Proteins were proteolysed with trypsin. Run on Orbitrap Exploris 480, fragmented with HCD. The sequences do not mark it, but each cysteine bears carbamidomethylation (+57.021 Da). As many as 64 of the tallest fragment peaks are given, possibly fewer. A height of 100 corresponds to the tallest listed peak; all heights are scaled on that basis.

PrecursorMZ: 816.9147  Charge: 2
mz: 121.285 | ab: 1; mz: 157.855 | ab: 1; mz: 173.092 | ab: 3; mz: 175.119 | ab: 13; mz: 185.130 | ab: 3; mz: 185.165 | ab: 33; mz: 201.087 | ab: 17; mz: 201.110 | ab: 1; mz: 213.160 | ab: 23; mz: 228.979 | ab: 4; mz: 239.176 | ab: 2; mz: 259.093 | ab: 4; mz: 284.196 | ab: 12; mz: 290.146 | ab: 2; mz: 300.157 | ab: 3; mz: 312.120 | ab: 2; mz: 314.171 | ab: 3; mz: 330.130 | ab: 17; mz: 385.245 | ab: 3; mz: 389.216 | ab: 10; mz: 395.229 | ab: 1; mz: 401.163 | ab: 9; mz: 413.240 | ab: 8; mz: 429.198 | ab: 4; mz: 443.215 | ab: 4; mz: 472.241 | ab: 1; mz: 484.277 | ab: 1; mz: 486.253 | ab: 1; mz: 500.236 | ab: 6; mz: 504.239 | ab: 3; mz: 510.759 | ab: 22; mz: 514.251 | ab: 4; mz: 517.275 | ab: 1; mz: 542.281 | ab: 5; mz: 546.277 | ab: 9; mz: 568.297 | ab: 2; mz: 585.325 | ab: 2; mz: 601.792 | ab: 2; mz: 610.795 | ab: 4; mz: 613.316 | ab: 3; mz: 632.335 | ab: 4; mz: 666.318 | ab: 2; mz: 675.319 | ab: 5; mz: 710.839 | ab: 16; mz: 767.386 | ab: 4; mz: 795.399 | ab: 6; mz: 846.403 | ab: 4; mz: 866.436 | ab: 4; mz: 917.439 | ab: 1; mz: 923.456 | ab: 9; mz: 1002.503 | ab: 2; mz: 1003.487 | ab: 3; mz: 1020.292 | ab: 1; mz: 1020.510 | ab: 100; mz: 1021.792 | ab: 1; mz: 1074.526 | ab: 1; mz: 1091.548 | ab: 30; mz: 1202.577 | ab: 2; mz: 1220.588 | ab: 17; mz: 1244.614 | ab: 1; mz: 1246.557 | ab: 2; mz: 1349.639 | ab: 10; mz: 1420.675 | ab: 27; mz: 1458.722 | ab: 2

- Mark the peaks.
  y_1 175.119 | y_2 290.146 | y_3 389.216 | y_4 504.239 | y_5 632.335 | y_6 795.399 | y_7 866.436 | y_8 923.456 | y_9 1020.510 | y_9++ 510.759 | y_10 1091.548 | y_10++ 546.277 | y_11 1220.588 | y_11++ 610.795 | y_12 1349.639 | y_12++ 675.319 | y_13 1420.675 | y_13++ 710.839 | b_2 213.160 | b_3 284.196 | b_4 413.240 | b_5 542.281 | b_6 613.316 | b_8 767.386 | b_12 1244.614 | b_14 1458.722 | y_9-H2O 1002.503 | y_9-NH3 1003.487 | y_10-NH3 1074.526 | y_11-H2O 1202.577 | y_11-H2O++ 601.792 | y_12-H2O++ 666.318 | b_4-H2O 395.229 | a_2 185.165 | a_4 385.245 | a_6 585.325 | internal AE-CO 173.092 | internal IA 185.130 | internal AE 201.087 | internal EE 259.093 | internal AEE-H2O 312.120 | internal IAE 314.171 | internal AEE 330.130 | internal AEEA 401.163 | internal IAEE 443.215 | internal PGAYK 517.275

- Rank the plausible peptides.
  VIAEEAPGAYKDVDR (99%)

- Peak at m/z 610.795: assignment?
  m/z 610.795 is labelled y_11++, which refers to the last 11 residues (EAPGAYKDVDR), charge 2+.

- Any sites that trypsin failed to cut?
  The number of missed sites is 1: after K11.